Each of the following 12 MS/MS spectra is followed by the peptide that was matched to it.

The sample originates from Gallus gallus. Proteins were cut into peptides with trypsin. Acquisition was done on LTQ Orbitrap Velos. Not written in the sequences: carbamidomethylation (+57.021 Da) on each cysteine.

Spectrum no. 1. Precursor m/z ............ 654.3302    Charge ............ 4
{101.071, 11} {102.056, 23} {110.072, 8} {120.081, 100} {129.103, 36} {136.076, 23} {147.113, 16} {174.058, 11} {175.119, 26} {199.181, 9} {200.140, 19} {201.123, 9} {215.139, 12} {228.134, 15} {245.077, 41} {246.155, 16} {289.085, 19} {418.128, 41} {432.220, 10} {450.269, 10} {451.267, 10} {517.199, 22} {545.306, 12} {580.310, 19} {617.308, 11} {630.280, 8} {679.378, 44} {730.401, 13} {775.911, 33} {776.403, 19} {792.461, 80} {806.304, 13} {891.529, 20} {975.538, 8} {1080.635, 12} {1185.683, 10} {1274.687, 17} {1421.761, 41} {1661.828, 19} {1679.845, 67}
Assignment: FNNLEGFLEEFADISKEDQIKK (prob. 90%)
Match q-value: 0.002
Peak identities: imm(Q) 101.07; imm(E) 102.06; imm(F) 120.08; y1-H2O 129.10; y1 147.11; y13 2+ 775.91; y8 975.54; y11 1274.69; y12 1421.76; y14-H2O 1661.83; y14 1679.85

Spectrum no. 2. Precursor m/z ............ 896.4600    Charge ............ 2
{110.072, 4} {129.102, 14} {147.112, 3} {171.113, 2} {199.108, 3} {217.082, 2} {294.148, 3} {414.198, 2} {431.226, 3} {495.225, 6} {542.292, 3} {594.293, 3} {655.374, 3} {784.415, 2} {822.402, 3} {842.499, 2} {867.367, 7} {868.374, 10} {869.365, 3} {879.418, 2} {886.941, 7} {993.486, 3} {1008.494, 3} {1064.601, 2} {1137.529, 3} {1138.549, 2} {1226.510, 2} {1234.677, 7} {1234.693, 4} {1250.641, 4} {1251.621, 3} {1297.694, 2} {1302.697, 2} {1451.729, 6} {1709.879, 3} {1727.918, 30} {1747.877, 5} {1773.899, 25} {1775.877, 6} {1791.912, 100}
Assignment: TPSQKLESVEVVSNM[Oxidation]K (prob. 90%)
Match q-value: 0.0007
Peak identities: y1-H2O 129.10; y1 147.11; a2 171.11; b2 199.11; y2 294.15; b4 414.20; y4-CH4SO 431.23; y4 495.23; b5 542.29; y5 594.29; b6 655.37; b7 784.42; y7 822.40; y9 1008.49; y10 1137.53; y11 1250.64; b12 1297.69; precursor 1791.91

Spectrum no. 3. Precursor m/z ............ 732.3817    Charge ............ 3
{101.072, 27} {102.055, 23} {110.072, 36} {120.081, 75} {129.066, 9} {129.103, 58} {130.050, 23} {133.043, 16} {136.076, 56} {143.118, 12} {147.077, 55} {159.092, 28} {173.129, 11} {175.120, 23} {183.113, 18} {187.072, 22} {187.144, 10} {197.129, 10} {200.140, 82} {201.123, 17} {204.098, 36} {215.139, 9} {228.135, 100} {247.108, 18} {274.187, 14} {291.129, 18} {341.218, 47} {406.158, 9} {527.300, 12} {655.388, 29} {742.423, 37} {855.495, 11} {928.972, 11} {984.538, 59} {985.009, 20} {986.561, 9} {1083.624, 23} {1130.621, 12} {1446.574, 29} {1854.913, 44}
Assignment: NLLGNNEEEVVELSPTGRPK (prob. 90%)
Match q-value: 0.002
Peak identities: imm(E) 102.06; y1-H2O 129.10; a2 200.14; b2 228.14; b3 341.22; y6 655.39; y7 742.42; y8 855.50; y9 984.54; y10 1083.62; y17 1854.91

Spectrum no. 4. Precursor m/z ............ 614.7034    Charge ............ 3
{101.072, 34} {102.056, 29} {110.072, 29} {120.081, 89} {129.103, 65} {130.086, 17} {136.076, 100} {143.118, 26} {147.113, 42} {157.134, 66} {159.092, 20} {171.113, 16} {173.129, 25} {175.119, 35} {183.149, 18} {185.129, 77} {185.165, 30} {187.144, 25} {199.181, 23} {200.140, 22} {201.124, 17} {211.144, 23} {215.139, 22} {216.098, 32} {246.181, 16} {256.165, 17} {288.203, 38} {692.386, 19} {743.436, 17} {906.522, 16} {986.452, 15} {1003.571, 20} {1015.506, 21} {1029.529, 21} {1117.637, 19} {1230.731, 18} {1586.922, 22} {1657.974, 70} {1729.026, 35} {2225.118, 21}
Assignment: IAATGVVLDLDKSITVVK (prob. 99%)
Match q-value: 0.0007
Peak identities: y1-H2O 129.10; y1-NH3 130.09; y1 147.11; a2 157.13; y3 2+ 173.13; b2 185.13; y4-NH3 2+ 215.14; y2 246.18; b3 256.17; y10 1117.64; y11 1230.73; y15 1586.92; y16 1657.97

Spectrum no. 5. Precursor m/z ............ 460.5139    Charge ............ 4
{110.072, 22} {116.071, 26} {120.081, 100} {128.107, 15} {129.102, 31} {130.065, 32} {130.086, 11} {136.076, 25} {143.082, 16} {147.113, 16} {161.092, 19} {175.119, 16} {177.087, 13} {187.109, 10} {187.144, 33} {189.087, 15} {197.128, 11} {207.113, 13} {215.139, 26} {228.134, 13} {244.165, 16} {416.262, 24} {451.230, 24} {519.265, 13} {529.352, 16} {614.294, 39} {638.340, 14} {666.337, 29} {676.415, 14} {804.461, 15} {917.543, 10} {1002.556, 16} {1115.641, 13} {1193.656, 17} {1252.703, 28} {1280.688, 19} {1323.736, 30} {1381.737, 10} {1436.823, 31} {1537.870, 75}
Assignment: STITLAHLLAAREDLSK (prob. 99%)
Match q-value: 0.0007
Peak identities: imm(H) 110.07; y1-H2O 129.10; y1-NH3 130.09; y1 147.11; a2 161.09; b2 189.09; y9 1002.56; y10 1115.64; y11 1252.70; y12 1323.74; y13 1436.82; y14 1537.87

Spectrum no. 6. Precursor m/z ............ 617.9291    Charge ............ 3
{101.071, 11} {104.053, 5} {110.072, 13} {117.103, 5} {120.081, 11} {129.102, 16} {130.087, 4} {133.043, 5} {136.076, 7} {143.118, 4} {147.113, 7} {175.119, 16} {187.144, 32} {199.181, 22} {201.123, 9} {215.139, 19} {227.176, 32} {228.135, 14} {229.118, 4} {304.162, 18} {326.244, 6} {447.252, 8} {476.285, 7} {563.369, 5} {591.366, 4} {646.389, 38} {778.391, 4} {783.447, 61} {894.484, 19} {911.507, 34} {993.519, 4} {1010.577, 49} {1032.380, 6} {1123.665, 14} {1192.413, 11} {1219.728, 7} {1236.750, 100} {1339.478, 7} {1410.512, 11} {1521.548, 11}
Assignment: TLVQAFCCDNHSDER (prob. 99%)
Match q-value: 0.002
Peak identities: imm(Q) 101.07; imm(H) 110.07; imm(F) 120.08; imm(C(cam)) 133.04; y1 175.12; a2 187.14; b2 215.14; y2 304.16; y8 1032.38; y9 1192.41; y10 1339.48; y11 1410.51; y12-NH3 1521.55

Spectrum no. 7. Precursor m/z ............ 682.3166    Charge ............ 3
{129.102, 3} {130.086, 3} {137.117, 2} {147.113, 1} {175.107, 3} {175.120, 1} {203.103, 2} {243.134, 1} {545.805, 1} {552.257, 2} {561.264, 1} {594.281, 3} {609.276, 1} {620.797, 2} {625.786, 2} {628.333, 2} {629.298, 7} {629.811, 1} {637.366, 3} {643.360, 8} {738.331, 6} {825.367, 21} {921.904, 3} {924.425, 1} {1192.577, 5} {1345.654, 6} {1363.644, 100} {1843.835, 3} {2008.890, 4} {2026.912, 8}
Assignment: TTSKDDKGGGSSVSGSSGSSTR (prob. 90%)
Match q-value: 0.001
Peak identities: a2 175.11; y1 175.12; b2 203.10; b12-H2O 2+ 552.26; b12 2+ 561.26; y6 594.28; y8 738.33; y9 825.37; y10 924.43

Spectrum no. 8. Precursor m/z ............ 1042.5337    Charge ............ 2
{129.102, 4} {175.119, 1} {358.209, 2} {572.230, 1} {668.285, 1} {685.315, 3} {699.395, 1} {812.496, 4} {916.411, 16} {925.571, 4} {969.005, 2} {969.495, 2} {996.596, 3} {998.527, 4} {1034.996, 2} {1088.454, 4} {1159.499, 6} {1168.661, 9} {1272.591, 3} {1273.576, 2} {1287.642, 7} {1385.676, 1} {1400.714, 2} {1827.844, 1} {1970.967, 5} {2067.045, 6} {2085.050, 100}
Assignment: KKLEEALLAGDPAGSRGQDE (prob. 90%)
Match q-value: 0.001
Peak identities: b6 699.40; b7 812.50; y9 916.41; b8 925.57; b19 2+ 969.01; y19-H2O 2+ 969.50; b9 996.60; y11 1088.45; y12 1159.50; b11 1168.66; y13 1272.59; y14 1385.68; y18 1827.84

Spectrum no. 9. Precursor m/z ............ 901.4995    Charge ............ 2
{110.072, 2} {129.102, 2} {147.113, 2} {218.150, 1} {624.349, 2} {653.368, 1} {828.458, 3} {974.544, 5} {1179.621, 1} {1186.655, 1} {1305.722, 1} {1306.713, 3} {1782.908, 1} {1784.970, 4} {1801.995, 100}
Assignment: RLPEQPGPVPSLNQAAK (prob. 90%)
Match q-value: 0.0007
Peak identities: y1-H2O 129.10; y1 147.11; y2 218.15; b5 624.35; y8 828.46; b9 974.54; y13 1306.71; precursor 1802.00

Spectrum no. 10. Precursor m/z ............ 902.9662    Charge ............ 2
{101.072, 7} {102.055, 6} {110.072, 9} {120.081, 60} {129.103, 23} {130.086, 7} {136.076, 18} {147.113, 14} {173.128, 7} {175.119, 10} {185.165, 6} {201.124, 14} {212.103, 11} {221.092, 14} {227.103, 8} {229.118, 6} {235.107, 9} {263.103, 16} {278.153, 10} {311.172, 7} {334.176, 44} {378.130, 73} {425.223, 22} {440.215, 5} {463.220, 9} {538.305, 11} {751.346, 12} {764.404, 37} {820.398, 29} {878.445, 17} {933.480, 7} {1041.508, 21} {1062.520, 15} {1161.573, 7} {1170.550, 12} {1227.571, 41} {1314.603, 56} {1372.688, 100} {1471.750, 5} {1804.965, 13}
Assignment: GYIVPNVELPSLCSTR (prob. 99%)
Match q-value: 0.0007
Peak identities: imm(E) 102.06; imm(Y) 136.08; y1 175.12; b2 221.09; internal-VPN 311.17; b3 334.18; internal-PNVE 440.22; y7 820.40; y8 933.48; y9 1062.52; y12 1372.69; y13 1471.75

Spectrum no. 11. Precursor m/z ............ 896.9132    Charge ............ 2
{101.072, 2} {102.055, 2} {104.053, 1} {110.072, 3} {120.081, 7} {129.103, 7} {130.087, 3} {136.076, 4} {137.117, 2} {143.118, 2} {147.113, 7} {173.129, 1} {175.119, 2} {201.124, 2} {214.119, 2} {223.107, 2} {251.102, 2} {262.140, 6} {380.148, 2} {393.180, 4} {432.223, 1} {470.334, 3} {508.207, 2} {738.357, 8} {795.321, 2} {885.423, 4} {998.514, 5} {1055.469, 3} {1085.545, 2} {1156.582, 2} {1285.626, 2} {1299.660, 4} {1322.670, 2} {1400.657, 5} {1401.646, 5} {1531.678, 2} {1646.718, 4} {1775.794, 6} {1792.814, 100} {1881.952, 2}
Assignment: RFGYVDFLSAEDMDK (prob. 99%)
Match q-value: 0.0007
Peak identities: imm(E) 102.06; imm(M) 104.05; imm(F) 120.08; y1-H2O 129.10; y1-NH3 130.09; imm(Y) 136.08; y1 147.11; y2 262.14; y3 393.18; y4 508.21; b6 738.36; y7 795.32; b7 885.42; b8 998.51; y9 1055.47; b9 1085.55; b10 1156.58; b11 1285.63; b12 1400.66; b13 1531.68; b14 1646.72; precursor 1792.81

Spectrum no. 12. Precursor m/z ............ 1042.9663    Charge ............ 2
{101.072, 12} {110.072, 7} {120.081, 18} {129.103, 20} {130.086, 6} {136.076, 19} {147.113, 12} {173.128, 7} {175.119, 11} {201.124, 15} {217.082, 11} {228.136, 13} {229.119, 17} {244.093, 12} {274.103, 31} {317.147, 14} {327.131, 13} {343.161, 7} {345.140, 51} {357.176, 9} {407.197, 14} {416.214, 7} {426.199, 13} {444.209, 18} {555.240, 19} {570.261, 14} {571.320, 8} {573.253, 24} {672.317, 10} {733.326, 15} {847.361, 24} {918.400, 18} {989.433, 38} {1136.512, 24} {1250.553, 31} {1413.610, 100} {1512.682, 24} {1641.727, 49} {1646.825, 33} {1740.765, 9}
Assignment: TDGAVEVYNFAANYYMEK (prob. 99%)
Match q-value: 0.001
Peak identities: imm(F) 120.08; y1-H2O 129.10; y1-NH3 130.09; imm(Y) 136.08; y1 147.11; internal-VE-CO 201.12; b2 217.08; internal-GAV 228.14; internal-VE 229.12; internal-DGA 244.09; b3 274.10; a4 317.15; b4-H2O 327.13; internal-DGAV 343.16; b4 345.14; internal-GAVE 357.18; y3 407.20; a5 416.21; b5-H2O 426.20; b5 444.21; b6-H2O 555.24; y4 570.26; b6 573.25; b7 672.32; y5 733.33; y6 847.36; y7 918.40; y8 989.43; y9 1136.51; y10 1250.55; y11 1413.61; y12 1512.68; y13 1641.73